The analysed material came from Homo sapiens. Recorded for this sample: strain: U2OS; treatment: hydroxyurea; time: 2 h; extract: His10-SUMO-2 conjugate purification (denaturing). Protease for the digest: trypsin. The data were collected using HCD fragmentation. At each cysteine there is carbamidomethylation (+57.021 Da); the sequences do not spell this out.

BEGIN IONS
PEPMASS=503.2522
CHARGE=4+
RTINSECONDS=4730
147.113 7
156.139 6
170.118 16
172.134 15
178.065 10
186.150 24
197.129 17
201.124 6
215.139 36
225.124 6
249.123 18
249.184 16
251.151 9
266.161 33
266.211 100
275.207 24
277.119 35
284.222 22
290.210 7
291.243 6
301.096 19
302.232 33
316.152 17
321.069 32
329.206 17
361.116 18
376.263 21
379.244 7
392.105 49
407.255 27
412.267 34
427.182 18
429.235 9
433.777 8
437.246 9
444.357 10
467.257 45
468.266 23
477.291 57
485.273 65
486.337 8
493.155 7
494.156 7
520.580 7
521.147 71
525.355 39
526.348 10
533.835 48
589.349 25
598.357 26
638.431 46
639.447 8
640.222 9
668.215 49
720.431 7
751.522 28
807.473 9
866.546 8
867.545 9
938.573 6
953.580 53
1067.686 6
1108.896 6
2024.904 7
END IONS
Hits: {"CCAEFFELSDLLLHKK": 0.99}
Modified residues: only the fixed ones
Calculated mass: 2008.9751 Da
Precursor error: +2.3 ppm
Matched intensity: 56%
Bond coverage: 14 of 15
Species: Homo sapiens
Peak labels: 147.113 y1 +K, 275.207 y2 +K, 412.267 y3 +H, 525.355 y4 +L, 638.431 y5 +L, 751.522 y6 +L, 376.263 y6++, 866.546 y7 +D, 433.777 y7++, 953.580 y8 +S, 477.291 y8++, 533.835 y9++ +L, 598.357 y10++ +E, 321.069 b2 +CC, 392.105 b3 +A, 521.147 b4 +E, 668.215 b5 +F, 589.349 y10-H2O++, 493.155 a4, 640.222 a5, 201.124 LS internal, 249.123 EF-CO internal, 251.151 LH internal, 266.161 HK internal, 277.119 EF internal, 316.152 LSD internal, 361.116 CAE internal, 379.244 LHK internal, 429.235 LSDL internal, 867.545 y7 M+1